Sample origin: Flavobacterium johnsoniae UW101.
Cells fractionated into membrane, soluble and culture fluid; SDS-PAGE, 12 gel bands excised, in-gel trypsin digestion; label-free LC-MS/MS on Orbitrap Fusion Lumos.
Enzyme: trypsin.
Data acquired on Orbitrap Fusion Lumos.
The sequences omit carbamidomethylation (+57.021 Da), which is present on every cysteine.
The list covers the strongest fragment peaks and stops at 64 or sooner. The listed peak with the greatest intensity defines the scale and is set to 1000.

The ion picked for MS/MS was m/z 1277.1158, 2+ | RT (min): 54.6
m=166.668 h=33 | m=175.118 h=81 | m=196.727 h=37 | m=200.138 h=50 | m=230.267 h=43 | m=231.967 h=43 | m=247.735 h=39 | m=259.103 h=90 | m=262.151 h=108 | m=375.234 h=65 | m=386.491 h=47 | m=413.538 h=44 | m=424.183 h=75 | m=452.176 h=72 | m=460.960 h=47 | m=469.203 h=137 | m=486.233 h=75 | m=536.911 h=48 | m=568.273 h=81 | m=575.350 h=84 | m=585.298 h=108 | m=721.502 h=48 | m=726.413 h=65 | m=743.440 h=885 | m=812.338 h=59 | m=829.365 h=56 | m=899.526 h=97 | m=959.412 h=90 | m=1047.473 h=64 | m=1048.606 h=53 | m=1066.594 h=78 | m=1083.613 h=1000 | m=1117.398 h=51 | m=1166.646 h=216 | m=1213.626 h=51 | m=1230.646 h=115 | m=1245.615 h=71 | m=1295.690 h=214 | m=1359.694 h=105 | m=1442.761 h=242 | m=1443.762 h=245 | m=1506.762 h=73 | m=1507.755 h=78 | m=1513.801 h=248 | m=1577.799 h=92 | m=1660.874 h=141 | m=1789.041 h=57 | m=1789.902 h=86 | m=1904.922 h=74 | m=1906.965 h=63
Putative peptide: SGNLNVDEFAFEM(ox)PSGVPASLLSR (confidence 0.99)
Modifications: oxidation on M13
Calculated mass: 2552.2217 Da
Matched intensity: 84%
Source protein: RND efflux system, outer membrane lipoprotein, NodT family (Fjoh_3226, A5FEY6)
Organism: Flavobacterium johnsoniae
Order not shown by the fragments: S1-N3, L4-N5, D7-E8, P14-S15, G16-V17, P18-A19, S20-L21
Peaks accounted for: 1083.613 -> y11 | 743.440 -> y7 | 1513.801 -> y15-CH4SO | 1443.762 -> y14-CH4SO isotope | 1442.761 -> y14-CH4SO | 1166.646 -> y12-CH4SO | 1295.690 -> y13-CH4SO | 1660.874 -> y16-CH4SO | 469.203 -> b5-NH3 | 1230.646 -> y12 | 262.151 -> y2 | 585.298 -> b6 | 1359.694 -> y13 | 899.526 -> y9 | 1577.799 -> y15 | 259.103 -> b3 | 959.412 -> b9-NH3 | 1789.902 -> y17-CH4SO | 575.350 -> y5 | 568.273 -> b6-NH3 | 175.118 -> y1 | 1066.594 -> y11-NH3 | 1507.755 -> y14 isotope | 486.233 -> b5 | 1506.762 -> y14 | 375.234 -> y3 | 726.413 -> y7-NH3 | 1047.473 -> b10 | 812.338 -> b8-NH3 | 829.365 -> b8 | 1213.626 -> y12-NH3